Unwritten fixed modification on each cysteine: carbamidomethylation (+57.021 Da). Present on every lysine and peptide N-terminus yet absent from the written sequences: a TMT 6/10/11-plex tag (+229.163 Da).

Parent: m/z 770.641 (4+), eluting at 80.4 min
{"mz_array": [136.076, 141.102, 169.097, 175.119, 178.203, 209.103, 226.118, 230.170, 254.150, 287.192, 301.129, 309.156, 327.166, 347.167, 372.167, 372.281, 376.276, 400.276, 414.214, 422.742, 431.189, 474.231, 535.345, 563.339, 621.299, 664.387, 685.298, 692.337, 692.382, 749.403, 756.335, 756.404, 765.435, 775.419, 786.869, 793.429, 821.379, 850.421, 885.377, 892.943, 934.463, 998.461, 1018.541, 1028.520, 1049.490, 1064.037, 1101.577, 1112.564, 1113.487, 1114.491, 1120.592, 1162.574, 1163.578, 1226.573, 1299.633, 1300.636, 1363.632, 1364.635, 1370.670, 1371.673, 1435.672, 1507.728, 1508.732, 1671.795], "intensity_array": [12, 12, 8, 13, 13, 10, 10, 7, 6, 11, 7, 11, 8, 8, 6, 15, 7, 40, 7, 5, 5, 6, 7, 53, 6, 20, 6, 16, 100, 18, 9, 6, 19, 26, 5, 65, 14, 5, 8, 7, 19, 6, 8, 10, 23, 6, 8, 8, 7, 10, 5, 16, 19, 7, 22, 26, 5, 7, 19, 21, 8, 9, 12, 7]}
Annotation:
y1	175.119
y5	685.298
y6	756.335
y7	885.377
y8	998.461
y9	1113.487
y10	1226.573
y11	1363.632
b1	287.192
b2	400.276
b3	563.339
b4	692.382
b5	793.429
b8	1018.541
y4-CH4SO	474.231
y5-CH4SO	621.299
y6-CH4SO	692.337
y7-CH4SO	821.379
y8-CH4SO	934.463
y9-CH4SO	1049.490
y10-CH4SO	1162.574
y11-CH4SO	1299.633
y12-CH4SO	1370.670
y13-CH4SO	1507.728
b9-H2O	1101.577
a2	372.281
a3	535.345
a4	664.387
a5	765.435
int(PA-CO)	141.102
int(PA)	169.097
int(HA)	209.103
int(PAG)	226.118
int(YH)	301.129
int(TPAG)	327.166
int(YHA)	372.167
int(LYH)	414.214
Imm-Y	136.076
cleaved tag	230.170
y9 iso1	1114.491
y10-CH4SO iso1	1163.578
y11-CH4SO iso1	1300.636
y11 iso1	1364.635
y12-CH4SO iso1	1371.673
y13-CH4SO iso1	1508.732
Best candidate: GIYETPAGTILYHAHLDIEAFTM[Oxidation]DR
Confidence: 99%
Not ruled out: nothing close
Mods: oxidation on M23
Molecular formula: C136[13C]4H212N33[15N]O42S
Theoretical neutral mass: 3078.5324 Da
Matched intensity: 82%
Bonds covered: 14 of 24
Protein match: Argininosuccinate synthase (Ass1, P16460)
Protein's organism: Mus musculus
Observed mass: 3078.535 Da
Residues the ladder does not order: P6-G8, T9-A14, F21-D24

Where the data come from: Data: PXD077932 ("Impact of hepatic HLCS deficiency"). Source species: Mus musculus. The sample: run type: fraction series; material: liver; genotype: Hlcs floxed; time: 24 h fasted; tmt mix: eGFP-injected control and iCre-injected Hlcs liver knockout; fraction: 6. The protease used was trypsin. Setup: Orbitrap Fusion Lumos, HCD.